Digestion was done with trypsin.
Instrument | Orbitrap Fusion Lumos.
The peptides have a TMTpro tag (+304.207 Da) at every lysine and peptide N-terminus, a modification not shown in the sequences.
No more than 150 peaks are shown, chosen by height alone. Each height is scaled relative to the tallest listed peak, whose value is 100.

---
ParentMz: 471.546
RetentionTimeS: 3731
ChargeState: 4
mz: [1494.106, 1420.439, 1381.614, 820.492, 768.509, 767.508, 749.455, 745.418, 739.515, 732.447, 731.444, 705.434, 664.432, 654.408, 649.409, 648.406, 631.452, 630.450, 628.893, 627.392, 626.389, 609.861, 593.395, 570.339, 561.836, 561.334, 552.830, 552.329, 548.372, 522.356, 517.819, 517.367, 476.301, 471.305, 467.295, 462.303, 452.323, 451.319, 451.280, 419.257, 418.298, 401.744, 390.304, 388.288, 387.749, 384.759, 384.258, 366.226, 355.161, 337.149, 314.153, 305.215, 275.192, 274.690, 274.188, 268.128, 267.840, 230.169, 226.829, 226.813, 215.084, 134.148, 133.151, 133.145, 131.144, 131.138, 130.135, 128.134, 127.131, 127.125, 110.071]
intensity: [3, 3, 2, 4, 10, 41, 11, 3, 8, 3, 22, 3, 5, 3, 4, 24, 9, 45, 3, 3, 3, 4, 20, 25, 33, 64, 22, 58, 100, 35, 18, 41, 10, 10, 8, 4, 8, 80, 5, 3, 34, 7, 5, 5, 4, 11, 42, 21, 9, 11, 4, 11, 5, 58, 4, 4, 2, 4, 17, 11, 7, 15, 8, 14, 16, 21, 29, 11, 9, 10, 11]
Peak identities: [(110.071, "immonium H"), (127.125, "tag reporter"), (127.131, "tag reporter"), (128.134, "tag reporter"), (130.135, "tag reporter"), (131.138, "tag reporter"), (131.144, "tag reporter"), (133.145, "tag reporter"), (133.151, "tag reporter"), (134.148, "tag reporter"), (274.690, "y2²⁺"), (275.192, "y2²⁺ M+1"), (305.215, "cleaved tag"), (384.258, "b4²⁺"), (384.759, "b4²⁺ M+1"), (390.304, "a1"), (418.298, "b1"), (451.319, "y1"), (452.323, "y1 M+1"), (476.301, "b6²⁺"), (517.819, "b7-H2O²⁺"), (548.372, "y2"), (561.334, "b8-H2O²⁺"), (561.836, "b8-H2O²⁺ M+1"), (570.339, "b8²⁺"), (609.861, "b9-H2O²⁺"), (630.450, "b3"), (631.452, "b3 M+1"), (739.515, "a4"), (767.508, "b4"), (768.509, "b4 M+1")]
Putative peptide: LLVHPSTSPVPK
Reliability: 95%
Competing matches: LVLHPSTSPVPK (5%)
Two adjacent residues could be the other way round.
PTMs: only the fixed ones; Elemental formula: C75[13C]14H149N17[15N]4O22; Share of listed intensity explained: 65%; Bond coverage: 7 of 11; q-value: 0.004; Neutral mass: 1882.155 Da; Order not shown by the fragments: L2-V3, P5-S6, T7-S8, P9-V10
Probably mixed in: IVMTAAAK/3 at m/z 471.63, with b2 517.367, y2 522.356, y3 593.395, b3 648.406, y4 664.432, b4 749.455, b5 820.492